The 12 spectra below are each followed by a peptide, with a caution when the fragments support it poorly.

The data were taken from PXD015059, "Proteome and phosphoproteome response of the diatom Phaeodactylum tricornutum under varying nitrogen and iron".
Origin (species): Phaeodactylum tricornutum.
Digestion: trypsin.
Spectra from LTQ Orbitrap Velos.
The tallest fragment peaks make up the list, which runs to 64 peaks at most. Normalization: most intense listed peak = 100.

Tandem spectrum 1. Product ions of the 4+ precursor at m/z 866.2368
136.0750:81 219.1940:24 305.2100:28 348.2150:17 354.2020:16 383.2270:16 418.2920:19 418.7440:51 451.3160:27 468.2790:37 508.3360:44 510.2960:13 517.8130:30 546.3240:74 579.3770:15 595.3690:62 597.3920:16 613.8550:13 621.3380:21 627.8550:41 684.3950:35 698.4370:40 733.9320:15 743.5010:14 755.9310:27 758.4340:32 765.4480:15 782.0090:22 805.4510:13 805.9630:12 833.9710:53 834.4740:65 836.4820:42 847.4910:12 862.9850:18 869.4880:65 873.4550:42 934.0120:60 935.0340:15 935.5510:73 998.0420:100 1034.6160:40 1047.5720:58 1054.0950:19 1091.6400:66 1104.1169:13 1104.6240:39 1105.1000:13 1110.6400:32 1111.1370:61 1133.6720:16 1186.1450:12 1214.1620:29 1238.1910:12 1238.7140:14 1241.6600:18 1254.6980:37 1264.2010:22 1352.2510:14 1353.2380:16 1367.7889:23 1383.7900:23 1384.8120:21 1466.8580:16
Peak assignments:
451.3160  y1 +K(itraq8)
508.3360  y2 +G
595.3690  y3 +S
758.4340  y4 +Y
873.4550  y5 +D
1241.6600  y9
621.3380  y9^2
755.9310  y11^2 +RL
805.4510  y12^2 +V
833.9710  y13^2 +G
869.4880  y14^2 +A
934.0120  y15^2 +E
998.0420  y16^2 +Q
1047.5720  y17^2 +V
1104.1169  y18^2 +L
1214.1620  y20^2 +GY
418.2920  b1 +(itraq8)-I
765.4480  b4 +SM(ox)L
836.4820  b5 +A
935.5510  b6 +V
1034.6160  b7 +V
1091.6400  b8 +G
1254.6980  b9 +Y
1367.7889  b10 +L
1466.8580  b11 +V
1054.0950  b17^2
1110.6400  b18^2 +L
1238.1910  b21^2 +PGT
1352.2510  b23^2 +ID
136.0750  Y immonium
305.2100  intact tag
834.4740  y13^2 isotope
1104.6240  y18^2 isotope
1111.1370  b18^2 isotope
Potential peptides:
  (itraq8)-ISM(ox)LAVVGYLVQEAGVRLPGTIDYSGK(itraq8) as its M+1 isotope, probability 0.90
Share of listed intensity explained: 66%
Order taken from the database: S2-L4, P19-T21

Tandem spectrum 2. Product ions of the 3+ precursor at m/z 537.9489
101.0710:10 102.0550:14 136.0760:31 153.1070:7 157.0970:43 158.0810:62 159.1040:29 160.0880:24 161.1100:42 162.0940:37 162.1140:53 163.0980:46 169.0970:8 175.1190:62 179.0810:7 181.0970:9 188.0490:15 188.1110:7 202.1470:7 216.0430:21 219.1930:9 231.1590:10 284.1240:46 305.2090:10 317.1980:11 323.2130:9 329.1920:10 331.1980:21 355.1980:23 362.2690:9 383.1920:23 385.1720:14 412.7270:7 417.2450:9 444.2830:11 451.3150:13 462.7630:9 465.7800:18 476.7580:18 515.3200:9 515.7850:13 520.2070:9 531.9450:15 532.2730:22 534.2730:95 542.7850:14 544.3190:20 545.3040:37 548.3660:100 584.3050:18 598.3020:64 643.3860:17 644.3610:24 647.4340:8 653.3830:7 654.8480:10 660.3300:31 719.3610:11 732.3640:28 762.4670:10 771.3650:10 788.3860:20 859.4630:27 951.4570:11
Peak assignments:
175.1190  y1 +R
417.2450  y3 +LE
545.3040  y4 +Q
660.3300  y5 +D
788.3860  y6 +Q
951.4570  y7 +Y
231.1590  b1^2 +(itraq8)-R
331.1980  b3^2 +AE
412.7270  b4^2 +Y
476.7580  b5^2 +Q
534.2730  b6^2 +D
598.3020  b7^2 +Q
654.8480  b8^2 +L
719.3610  b9^2 +E
771.3650  y6-NH3
515.3200  b2-NH3
643.3860  b3-H2O
644.3610  b3-NH3
531.9450  parent-H2O^3
532.2730  parent-NH3^3
101.0710  Q immonium
102.0550  E immonium
136.0760  Y immonium
305.2090  intact tag
Potential peptides:
  (itraq8)-RAEYQDQLER, probability 0.99
Mass error: -4.4 ppm
Share of listed intensity explained: 39%
Order taken from the database: A2-E3

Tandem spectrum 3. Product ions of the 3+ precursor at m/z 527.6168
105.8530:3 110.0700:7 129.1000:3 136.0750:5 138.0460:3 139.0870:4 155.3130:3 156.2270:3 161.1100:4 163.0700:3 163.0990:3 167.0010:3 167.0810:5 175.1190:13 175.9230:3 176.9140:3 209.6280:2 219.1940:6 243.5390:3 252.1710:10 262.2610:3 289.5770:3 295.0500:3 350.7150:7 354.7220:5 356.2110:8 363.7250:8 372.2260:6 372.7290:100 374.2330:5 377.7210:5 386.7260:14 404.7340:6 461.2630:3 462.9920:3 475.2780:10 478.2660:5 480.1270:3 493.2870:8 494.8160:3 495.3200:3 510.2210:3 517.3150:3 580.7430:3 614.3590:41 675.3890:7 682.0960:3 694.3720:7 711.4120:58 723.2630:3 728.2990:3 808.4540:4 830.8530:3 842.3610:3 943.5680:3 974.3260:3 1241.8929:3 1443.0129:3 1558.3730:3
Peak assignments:
175.1190  y1 +R
517.3150  y4 +IQT
614.3590  y5 +P
711.4120  y6 +P
356.2110  y6^2
808.4540  y7 +P
404.7340  y7^2
493.2870  b2 +(itraq8)-ST
475.2780  b2-H2O
675.3890  b4-H3PO4
Potential peptides:
  (itraq8)-STLS(ph)PPPIQTR, probability 0.98
Mass error: +0.5 ppm
Share of listed intensity explained: 35%
Order taken from the database: S1-T2, L3-S4, I8-T10

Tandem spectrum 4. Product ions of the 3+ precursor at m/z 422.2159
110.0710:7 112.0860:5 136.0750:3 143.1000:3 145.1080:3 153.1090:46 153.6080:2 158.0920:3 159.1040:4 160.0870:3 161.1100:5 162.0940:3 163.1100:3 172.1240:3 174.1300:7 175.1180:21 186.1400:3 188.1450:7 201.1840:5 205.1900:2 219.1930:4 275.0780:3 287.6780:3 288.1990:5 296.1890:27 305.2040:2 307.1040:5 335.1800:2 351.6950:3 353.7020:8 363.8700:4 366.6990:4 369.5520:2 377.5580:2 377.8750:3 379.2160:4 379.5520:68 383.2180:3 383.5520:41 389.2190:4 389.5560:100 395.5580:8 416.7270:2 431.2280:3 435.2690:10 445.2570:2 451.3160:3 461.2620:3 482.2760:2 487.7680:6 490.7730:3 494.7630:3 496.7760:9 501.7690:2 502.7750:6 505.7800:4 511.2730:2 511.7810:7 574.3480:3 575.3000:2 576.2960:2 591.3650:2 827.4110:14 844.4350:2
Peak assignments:
175.1180  y1 +R
288.1990  y2 +L
435.2690  y3 +F
591.3650  y4 +R
296.1890  y4^2
353.7020  y5^2 +D
158.0920  y1-NH3
574.3480  y4-NH3
287.6780  y4-NH3^2
461.2620  b2-H3PO4
576.2960  b3-H3PO4
366.6990  b4-H3PO4^2
496.7760  b6-H3PO4^2
389.5560  parent-H3PO4^3
112.0860  R-NH3 immonium
Potential peptides:
  (itraq8)-S(ph)SDRFLR, probability 0.55
  (itraq8)-SS(ph)DRFLR, probability 0.40
Localization is not certain.

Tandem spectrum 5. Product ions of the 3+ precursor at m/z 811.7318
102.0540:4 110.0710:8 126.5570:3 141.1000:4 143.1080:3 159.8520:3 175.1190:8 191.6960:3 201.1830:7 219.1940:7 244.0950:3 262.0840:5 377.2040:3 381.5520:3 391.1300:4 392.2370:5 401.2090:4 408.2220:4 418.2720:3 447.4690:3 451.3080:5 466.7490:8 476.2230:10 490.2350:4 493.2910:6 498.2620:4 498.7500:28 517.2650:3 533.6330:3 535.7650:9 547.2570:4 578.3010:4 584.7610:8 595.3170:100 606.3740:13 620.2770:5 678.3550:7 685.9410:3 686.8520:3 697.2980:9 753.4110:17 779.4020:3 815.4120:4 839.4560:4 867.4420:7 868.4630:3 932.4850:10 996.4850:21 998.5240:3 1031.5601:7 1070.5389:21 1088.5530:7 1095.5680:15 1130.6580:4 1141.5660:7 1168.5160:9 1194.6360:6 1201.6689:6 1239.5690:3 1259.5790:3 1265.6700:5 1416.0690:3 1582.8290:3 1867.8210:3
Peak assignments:
175.1190  y1 +R
401.2090  y3 +PE
498.2620  y4 +P
595.3170  y5 +P
1168.5160  y10
584.7610  y10^2
1239.5690  y11 +A
620.2770  y11^2
392.2370  b1 +(itraq8)-S
493.2910  b2 +T
606.3740  b3 +L
753.4110  b4 +M(ox)
867.4420  b5 +N
996.4850  b6 +E
1095.5680  b7 +V
1194.6360  b8 +V
1265.6700  b9 +A
578.3010  y5-NH3
678.3550  y6-H3PO4
815.4120  y7-H3PO4
1070.5389  y10-H3PO4
535.7650  y10-H3PO4^2
1141.5660  y11-H3PO4
1031.5601  b7-CH4SO
1201.6689  b9-CH4SO
839.4560  a5
262.0840  internal M(ox)N
391.1300  internal M(ox)NE
102.0540  E immonium
110.0710  H immonium
Potential peptides:
  (itraq8)-STLM(ox)NEVVAPASHT(ph)PPPER, probability 0.95
Mass error: +0.9 ppm
Share of listed intensity explained: 65%
Order taken from the database: P10-T14, P17-E18

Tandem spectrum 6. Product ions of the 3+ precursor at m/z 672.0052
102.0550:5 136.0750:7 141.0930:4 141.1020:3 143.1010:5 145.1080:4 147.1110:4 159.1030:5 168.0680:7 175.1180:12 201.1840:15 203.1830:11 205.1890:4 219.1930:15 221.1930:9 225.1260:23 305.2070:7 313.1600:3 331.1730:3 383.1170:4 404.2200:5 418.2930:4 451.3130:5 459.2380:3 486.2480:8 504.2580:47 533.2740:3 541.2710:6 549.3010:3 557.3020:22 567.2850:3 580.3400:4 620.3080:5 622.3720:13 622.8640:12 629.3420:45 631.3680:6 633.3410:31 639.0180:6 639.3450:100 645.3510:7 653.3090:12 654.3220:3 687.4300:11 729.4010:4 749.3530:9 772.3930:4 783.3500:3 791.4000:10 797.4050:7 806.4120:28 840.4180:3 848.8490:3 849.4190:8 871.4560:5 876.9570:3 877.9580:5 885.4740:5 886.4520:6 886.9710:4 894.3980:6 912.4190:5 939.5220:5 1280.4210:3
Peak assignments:
175.1180  y1 +R
620.3080  b3 +(itraq8)-GEE
749.3530  b4 +E
912.4190  b5 +Y
729.4010  b7^2 +LK(itraq8)
331.1730  y3-H3PO4
486.2480  y5-H2O^2
894.3980  b5-H2O
871.4560  b10-H3PO4^2
639.3450  parent-H3PO4^3
102.0550  E immonium
136.0750  Y immonium
Potential peptides:
  (itraq8)-GEEEYLK(itraq8)QSS(ph)R, probability 0.65
  (itraq8)-GEEEYLK(itraq8)QS(ph)SR, probability 0.30
Localization is not certain.

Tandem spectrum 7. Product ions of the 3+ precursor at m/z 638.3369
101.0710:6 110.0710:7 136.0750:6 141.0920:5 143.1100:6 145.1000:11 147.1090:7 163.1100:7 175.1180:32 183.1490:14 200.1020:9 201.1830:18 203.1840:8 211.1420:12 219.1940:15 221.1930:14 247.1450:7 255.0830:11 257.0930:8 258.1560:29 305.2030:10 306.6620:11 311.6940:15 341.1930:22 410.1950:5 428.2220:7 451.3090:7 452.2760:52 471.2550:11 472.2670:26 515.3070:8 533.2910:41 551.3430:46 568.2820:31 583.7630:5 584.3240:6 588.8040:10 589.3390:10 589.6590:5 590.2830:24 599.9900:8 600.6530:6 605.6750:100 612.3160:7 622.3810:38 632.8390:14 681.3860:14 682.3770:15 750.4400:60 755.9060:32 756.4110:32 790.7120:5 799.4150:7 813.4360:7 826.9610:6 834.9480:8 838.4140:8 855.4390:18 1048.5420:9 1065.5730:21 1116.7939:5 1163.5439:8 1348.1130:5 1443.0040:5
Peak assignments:
175.1180  y1 +R
515.3070  y4 +PSR
258.1560  y4^2
1163.5439  y10
452.2760  b1 +(itraq8)-F
551.3430  b2 +V
622.3810  b3 +A
750.4400  b4 +Q
584.3240  y5-H3PO4
681.3860  y6-H3PO4
341.1930  y6-H3PO4^2
855.4390  y8-H3PO4
428.2220  y8-H3PO4^2
1065.5730  y10-H3PO4
533.2910  y10-H3PO4^2
632.8390  y12-H3PO4^2
682.3770  y13-H3PO4^2
605.6750  parent-H3PO4^3
183.1490  internal PL-CO
200.1020  internal AQ
211.1420  internal PL
101.0710  Q immonium
Potential peptides:
  (itraq8)-FVAQPLSSPS(ph)PSRR, probability 0.95
Mass error: +0.7 ppm
Share of listed intensity explained: 56%
Order taken from the database: P5-S10, P11-R13

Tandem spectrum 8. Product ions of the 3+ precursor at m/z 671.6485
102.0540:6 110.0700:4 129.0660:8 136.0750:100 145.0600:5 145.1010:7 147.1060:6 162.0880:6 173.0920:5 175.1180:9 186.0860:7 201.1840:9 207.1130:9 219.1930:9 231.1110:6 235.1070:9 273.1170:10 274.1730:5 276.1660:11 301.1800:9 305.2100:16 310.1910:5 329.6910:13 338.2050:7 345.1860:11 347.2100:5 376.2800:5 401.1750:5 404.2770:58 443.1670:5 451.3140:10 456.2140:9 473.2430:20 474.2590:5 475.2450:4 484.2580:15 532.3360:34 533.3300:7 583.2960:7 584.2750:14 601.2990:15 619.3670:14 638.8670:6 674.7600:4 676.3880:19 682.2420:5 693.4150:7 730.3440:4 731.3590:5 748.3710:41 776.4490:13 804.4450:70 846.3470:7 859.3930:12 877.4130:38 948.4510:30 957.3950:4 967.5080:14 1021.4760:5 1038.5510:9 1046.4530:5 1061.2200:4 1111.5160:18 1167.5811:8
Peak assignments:
175.1180  y1 +R
276.1660  y2 +T
443.1670  y3 +S(ph)
846.3470  y6 +FQQ
404.2770  b1 +(itraq8)-V
532.3360  b2 +Q
619.3670  b3 +S
676.3880  b4 +G
804.4450  b5 +Q
967.5080  b6 +Y
1038.5510  b7 +A
1167.5811  b8 +E
345.1860  y3-H3PO4
473.2430  y4-H3PO4
601.2990  y5-H3PO4
682.2420  y5-NH3
748.3710  y6-H3PO4
877.4130  y7-H3PO4
948.4510  y8-H3PO4
1111.5160  y9-H3PO4
376.2800  a1
776.4490  a5
145.0600  internal SG
186.0860  internal GQ
207.1130  internal YA-CO
235.1070  internal YA
273.1170  internal QSG
401.1750  internal QSGQ
102.0540  E immonium
136.0750  Y immonium
305.2100  intact tag
Potential peptides:
  (itraq8)-VQSGQYAEFQQS(ph)TR, probability 0.95
  (itraq8)-VQSGQYAEFQQST(ph)R, probability 0.05
Localization is not certain.
Mass error: -3.5 ppm
Share of listed intensity explained: 73%
Order taken from the database: F9-Q11

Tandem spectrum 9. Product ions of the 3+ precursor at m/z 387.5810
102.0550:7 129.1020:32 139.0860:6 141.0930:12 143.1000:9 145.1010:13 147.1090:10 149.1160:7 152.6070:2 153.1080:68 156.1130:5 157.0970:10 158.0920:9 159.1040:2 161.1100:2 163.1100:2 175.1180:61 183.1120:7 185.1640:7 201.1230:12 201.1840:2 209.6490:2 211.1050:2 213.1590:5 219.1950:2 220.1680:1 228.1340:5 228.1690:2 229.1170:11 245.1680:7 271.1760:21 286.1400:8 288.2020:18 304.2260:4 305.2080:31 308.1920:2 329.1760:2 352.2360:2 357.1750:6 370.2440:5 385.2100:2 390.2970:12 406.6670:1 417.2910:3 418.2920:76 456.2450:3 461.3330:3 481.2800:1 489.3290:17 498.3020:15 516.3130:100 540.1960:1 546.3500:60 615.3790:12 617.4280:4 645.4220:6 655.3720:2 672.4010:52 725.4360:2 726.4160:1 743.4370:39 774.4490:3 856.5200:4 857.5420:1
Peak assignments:
175.1180  y1 +R
288.2020  y2 +L
516.3130  y4 +EV
615.3790  y5 +V
308.1920  y5^2
672.4010  y6 +G
743.4370  y7 +A
418.2920  b1 +(itraq8)-I
489.3290  b2 +A
546.3500  b3 +G
645.4220  b4 +V
774.4490  b5 +E
158.0920  y1-NH3
271.1760  y2-NH3
370.2440  y3-NH3
498.3020  y4-H2O
655.3720  y6-NH3
725.4360  y7-H2O
726.4160  y7-NH3
390.2970  a1
461.3330  a2
617.4280  a4
129.1020  internal GV-CO
157.0970  internal GV
185.1640  internal VL-CO
201.1230  internal VE-CO
211.1050  internal VE-H2O
213.1590  internal VL
228.1340  internal AGV
229.1170  internal VE
286.1400  internal GVE
357.1750  internal AGVE
102.0550  E immonium
Potential peptides:
  (itraq8)-IAGVEVLR, probability 0.99
Mass error: -1.7 ppm
Share of listed intensity explained: 74%
Order taken from the database: none

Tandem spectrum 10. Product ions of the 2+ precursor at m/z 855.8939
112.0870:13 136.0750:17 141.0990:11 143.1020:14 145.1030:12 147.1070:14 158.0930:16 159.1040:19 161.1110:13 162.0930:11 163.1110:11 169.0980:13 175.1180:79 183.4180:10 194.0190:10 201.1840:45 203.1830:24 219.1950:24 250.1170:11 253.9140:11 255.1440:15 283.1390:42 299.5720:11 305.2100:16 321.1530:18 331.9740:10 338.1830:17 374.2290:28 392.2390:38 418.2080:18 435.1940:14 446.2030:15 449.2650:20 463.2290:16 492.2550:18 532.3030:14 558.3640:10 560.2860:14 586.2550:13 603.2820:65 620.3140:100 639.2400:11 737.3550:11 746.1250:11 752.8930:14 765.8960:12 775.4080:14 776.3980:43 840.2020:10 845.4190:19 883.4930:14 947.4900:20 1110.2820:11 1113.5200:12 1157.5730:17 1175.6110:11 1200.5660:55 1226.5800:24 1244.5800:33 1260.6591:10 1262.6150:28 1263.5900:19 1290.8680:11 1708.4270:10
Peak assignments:
175.1180  y1 +R
338.1830  y2 +Y
620.3140  y5 +PAN
776.3980  y7 +GV
392.2390  b1 +(itraq8)-S
449.2650  b2 +G
158.0930  y1-NH3
321.1530  y2-NH3
435.1940  y3-NH3
603.2820  y5-NH3
845.4190  y8-H3PO4
532.3030  b3-CH4SO
283.1390  internal PAN
446.2030  internal PANY
112.0870  R-NH3 immonium
136.0750  Y immonium
305.2100  intact tag
Potential peptides:
  (itraq8)-SGM(ox)ATS(ph)GVPANYR, probability 0.90
  (itraq8)-SGM(ox)AT(ph)SGVPANYR, probability 0.05
Localization is not certain.
Mass error: -1.1 ppm
Share of listed intensity explained: 42%
Order taken from the database: M3-S6, G7-V8, P9-N11

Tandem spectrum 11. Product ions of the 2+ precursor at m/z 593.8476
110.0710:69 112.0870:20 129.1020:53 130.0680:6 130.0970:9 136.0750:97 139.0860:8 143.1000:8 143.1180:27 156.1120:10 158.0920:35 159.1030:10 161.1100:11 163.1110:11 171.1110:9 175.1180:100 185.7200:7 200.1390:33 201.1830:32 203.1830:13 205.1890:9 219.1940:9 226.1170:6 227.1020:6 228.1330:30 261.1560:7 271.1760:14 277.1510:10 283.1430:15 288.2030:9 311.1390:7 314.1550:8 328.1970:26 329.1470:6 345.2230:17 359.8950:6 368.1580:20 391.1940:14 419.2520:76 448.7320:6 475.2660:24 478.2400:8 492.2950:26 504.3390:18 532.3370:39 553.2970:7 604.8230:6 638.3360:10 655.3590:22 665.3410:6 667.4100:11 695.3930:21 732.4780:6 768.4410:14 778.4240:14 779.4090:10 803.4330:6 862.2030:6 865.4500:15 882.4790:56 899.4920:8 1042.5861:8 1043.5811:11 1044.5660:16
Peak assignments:
175.1180  y1 +R
288.2030  y2 +I
345.2230  y3 +G
492.2950  y4 +F
655.3590  y5 +Y
768.4410  y6 +L
419.2520  b1 +(itraq8)-N
532.3370  b2 +L
695.3930  b3 +Y
899.4920  b5 +FG
158.0920  y1-NH3
271.1760  y2-NH3
328.1970  y3-NH3
475.2660  y4-NH3
638.3360  y5-NH3
882.4790  b5-NH3
504.3390  a2
667.4100  a3
143.1180  internal GI-CO
171.1110  internal GI
283.1430  internal YF-CO
311.1390  internal YF
368.1580  internal YFG
112.0870  R-NH3 immonium
136.0750  Y immonium
Potential peptides:
  (itraq8)-NLYFGIR, probability 0.99
Mass error: -0.5 ppm
Share of listed intensity explained: 58%
Order taken from the database: none

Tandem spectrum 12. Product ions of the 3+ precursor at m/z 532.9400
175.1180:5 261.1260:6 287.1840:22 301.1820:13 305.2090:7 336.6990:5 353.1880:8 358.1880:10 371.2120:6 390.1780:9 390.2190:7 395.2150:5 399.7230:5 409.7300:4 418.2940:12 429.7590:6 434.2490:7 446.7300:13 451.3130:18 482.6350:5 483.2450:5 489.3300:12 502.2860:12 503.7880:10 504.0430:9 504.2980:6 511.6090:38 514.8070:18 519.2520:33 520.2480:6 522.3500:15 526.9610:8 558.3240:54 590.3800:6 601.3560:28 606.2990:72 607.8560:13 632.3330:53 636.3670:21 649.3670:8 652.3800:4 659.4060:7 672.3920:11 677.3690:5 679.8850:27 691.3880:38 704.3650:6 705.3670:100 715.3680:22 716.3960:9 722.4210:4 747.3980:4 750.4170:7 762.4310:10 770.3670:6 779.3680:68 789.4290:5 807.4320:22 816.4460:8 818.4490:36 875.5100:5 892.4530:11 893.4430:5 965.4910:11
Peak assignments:
175.1180  y1 +R
519.2520  y4 +ENT
632.3330  y5 +L
779.3680  y6 +M(ox)
892.4530  y7 +I
446.7300  y7^2
434.2490  b1 +(itraq8)-E
606.2990  b3 +GD
705.3670  b4 +V
818.4490  b5 +I
965.4910  b6 +M(ox)
715.3680  y6-CH4SO
677.3690  a4
511.6090  parent-CH4SO^3
305.2090  intact tag
Potential peptides:
  (itraq8)-EGDVIM(ox)LENTR, probability 0.90
Mass error: -9.4 ppm
Share of listed intensity explained: 47%
Order taken from the database: G2-D3, E8-T10